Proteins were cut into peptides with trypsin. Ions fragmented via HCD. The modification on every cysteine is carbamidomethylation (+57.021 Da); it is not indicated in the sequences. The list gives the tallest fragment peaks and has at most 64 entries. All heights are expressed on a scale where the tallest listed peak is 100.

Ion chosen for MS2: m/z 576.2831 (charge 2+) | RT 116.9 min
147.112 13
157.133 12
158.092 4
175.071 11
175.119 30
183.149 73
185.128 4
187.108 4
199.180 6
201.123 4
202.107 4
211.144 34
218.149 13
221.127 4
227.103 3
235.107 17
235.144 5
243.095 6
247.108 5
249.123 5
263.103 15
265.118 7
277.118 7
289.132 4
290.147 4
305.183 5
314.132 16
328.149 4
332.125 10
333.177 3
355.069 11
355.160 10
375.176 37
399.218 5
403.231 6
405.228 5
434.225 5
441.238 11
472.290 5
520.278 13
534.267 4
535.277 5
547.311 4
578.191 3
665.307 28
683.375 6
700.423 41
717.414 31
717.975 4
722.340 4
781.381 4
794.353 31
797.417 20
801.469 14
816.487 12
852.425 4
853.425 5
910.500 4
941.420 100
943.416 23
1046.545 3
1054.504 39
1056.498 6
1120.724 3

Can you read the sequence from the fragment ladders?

Charge 2+ and m/z 576.2831 put the neutral mass of the precursor at 1150.552 Da.

Series: y; read from: C-terminus; start: water plus a proton (19.018):
y1 175.119: +156.101 = R
y3 405.228: +230.109 = a gap that could be E + T, or M + V
y4 534.267: +129.039 = E
y5 665.307: +131.040 = M
y6 794.353: +129.046 = E
y7 941.420: +147.067 = F
y8 1054.504: +113.084 = L/I
Going from the last y ion to the whole peptide (MH+): 97.05 = P

Sequence with mass gaps: PLFEME[230.109]R. Any L could be I.

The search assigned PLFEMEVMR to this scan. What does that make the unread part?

230.109 = VM (calculated 230.109)
Peptide mass: 1150.551 Da (calculated).

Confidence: 99%
Annotation: {"158.092": "y1-NH3", "175.119": "y1", "183.149": "a2", "211.144": "b2", "249.123": "internal FE-CO", "277.118": "internal FE", "289.132": "y2-NH3", "405.228": "y3", "534.267": "y4", "665.307": "y5", "794.353": "y6", "941.420": "y7", "1054.504": "y8"}